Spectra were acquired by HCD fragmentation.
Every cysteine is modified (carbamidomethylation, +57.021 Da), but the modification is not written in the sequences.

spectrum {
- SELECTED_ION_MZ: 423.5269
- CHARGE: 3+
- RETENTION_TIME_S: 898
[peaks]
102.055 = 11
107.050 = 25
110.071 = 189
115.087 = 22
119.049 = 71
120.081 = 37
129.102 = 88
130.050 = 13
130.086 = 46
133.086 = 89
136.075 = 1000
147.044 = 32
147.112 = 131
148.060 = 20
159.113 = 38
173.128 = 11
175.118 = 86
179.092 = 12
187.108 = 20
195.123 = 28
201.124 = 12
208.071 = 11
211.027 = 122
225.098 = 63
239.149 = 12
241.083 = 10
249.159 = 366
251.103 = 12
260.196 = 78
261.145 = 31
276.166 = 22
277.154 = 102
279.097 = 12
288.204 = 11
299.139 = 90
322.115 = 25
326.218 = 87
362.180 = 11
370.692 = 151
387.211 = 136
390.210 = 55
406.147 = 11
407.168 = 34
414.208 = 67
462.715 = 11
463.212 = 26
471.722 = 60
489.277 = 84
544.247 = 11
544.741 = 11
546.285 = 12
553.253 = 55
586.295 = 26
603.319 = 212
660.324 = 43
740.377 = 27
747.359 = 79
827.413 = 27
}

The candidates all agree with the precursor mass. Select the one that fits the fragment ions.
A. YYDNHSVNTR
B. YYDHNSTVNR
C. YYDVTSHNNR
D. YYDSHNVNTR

D (YYDSHNVNTR). Ion matches (b and y): 8 for A, 6 for B, 5 for C and 11 for D.

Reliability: 99%
Assignments: 110.071 H immonium, 136.075 Y immonium, 175.118 y1, 225.098 SH internal, 251.103 YD-CO internal, 276.166 y2, 279.097 YD internal, 299.139 a2, 362.180 y6-NH3++, 370.692 y6++, 390.210 y3, 414.208 y7++, 462.715 y8-H2O++, 463.212 y8-NH3++, 471.722 y8++, 489.277 y4, 544.247 y9-H2O++, 544.741 y9-NH3++, 553.253 y9++, 586.295 y5-NH3, 603.319 y5, 740.377 y6, 827.413 y7